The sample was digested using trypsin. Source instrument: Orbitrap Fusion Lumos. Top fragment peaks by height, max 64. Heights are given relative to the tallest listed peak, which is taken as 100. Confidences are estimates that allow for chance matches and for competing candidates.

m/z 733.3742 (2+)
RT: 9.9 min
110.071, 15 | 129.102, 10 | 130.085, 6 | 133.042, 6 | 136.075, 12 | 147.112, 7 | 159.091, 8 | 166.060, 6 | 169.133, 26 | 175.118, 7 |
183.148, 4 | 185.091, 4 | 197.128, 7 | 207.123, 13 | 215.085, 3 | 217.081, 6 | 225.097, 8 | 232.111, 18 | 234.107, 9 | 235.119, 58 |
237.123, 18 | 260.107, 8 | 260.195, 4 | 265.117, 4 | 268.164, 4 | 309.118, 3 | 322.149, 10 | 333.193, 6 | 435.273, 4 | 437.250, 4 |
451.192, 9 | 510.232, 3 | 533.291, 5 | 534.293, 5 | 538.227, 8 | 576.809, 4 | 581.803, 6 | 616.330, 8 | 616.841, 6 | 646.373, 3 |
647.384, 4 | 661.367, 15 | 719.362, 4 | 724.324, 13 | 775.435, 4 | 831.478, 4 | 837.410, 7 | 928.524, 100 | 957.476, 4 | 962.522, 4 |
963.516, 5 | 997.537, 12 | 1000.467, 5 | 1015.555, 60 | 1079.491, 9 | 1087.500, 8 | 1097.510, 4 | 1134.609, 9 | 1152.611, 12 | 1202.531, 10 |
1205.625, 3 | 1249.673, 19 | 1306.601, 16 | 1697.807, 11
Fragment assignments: {"175.118": "y1", "435.273": "y3", "661.367": "y5", "831.478": "y7", "928.524": "y8", "1015.555": "y9", "1152.611": "y10", "576.809": "y10++", "1249.673": "y11", "217.081": "b2", "451.192": "b4", "538.227": "b5", "997.537": "y9-H2O", "1134.609": "y10-H2O", "616.330": "y11-H2O++", "510.232": "a5", "185.091": "SP internal", "207.123": "PH-CO internal", "225.097": "HS internal", "235.119": "PH internal", "268.164": "PGI internal", "322.149": "PHS internal", "110.071": "H immonium"}
Suggested sequence: SEPHSPGIPEIFR [0.99]
PTMs: none
Molecular formula: C66H100N18O20
Explained intensity: 56%
Bond coverage: 8 of 12
Precursor neutral mass: 1464.734 Da
Residues whose order the peaks leave open: S1-E2, G7-I8, P9-E10, I11-F12